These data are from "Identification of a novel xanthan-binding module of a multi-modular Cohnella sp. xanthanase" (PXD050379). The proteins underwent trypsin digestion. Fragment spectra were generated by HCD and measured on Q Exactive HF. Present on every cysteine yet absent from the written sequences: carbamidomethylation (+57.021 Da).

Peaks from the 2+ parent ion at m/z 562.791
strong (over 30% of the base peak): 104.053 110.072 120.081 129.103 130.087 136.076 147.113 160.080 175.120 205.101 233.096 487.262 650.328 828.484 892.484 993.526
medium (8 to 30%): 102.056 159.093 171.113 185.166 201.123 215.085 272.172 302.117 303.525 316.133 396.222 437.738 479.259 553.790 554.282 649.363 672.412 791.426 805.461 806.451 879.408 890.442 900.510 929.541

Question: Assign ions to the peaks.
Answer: 147.113 (y1 +K) | 649.363 (y5) | 805.461 (y7 +GV) | 892.484 (y8 +S) | 993.526 (y9 +T) | 233.096 (b2 +MT) | 129.103 (y1-H2O) | 130.087 (y1-NH3) | 828.484 (y8-CH4SO) | 437.738 (y8-H2O 2+) | 215.085 (b2-H2O) | 302.117 (b3-H2O) | 205.101 (a2) | 553.790 (parent-H2O 2+) | 554.282 (parent-NH3 2+) | 102.056 (imm(E)) | 104.053 (imm(M))

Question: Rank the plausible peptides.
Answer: MTSGVEM(+15.99)LLK - firm

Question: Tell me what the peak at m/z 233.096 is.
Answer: What appears at m/z 233.096 is b2, namely the first 2 residues (MT), charge 1+.